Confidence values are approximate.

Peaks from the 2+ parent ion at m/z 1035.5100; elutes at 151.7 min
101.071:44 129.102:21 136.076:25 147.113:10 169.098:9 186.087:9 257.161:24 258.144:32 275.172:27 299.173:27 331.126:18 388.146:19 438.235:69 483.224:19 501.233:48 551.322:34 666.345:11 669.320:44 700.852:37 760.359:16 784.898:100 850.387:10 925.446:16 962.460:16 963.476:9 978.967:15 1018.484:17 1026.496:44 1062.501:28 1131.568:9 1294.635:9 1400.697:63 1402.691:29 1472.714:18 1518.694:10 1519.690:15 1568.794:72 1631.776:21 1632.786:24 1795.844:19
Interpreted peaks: 101.071 -> immonium Q, 129.102 -> y1-H2O, 136.076 -> immonium Y, 147.113 -> y1, 169.098 -> int(PA), 186.087 -> int(GQ), 257.161 -> y2-H2O, 258.144 -> y2-NH3, 275.172 -> y2, 299.173 -> b3, 331.126 -> int(QSD), 388.146 -> int(GQSD), 438.235 -> y3, 483.224 -> b5-H2O, 501.233 -> b5, 551.322 -> y4, 666.345 -> y5, 669.320 -> b7, 700.852 -> y11(2+), 784.898 -> y13(2+), 925.446 -> y7, 1026.496 -> precursor-NH3(2+), 1062.501 -> y8, 1400.697 -> y11, 1518.694 -> b14, 1519.690 -> b14 iso1, 1568.794 -> y13, 1631.776 -> b15, 1632.786 -> b15 iso1
Proposed sequence: LGQSDPAPLQHQMDIYQK as its M+1 isotope
Confidence: 0.90
Other contenders: none in contention
Share of listed intensity explained: 85%
Bond coverage: 10 of 17
Protein: Transketolase (TKT, P29401)
Position in protein: 187-204
Species: Homo sapiens

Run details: Derived from Homo sapiens. Experimental condition: material: formalin-fixed paraffin-embedded tumor tissue; clinical group: diffuse large B-cell lymphoma; mixed: patient tumor and super-SILAC cell line standard; extract: tryptic peptides, strong anion exchange fractionation. The protein sample was treated with trypsin for digestion. The experiment used HCD for fragmentation.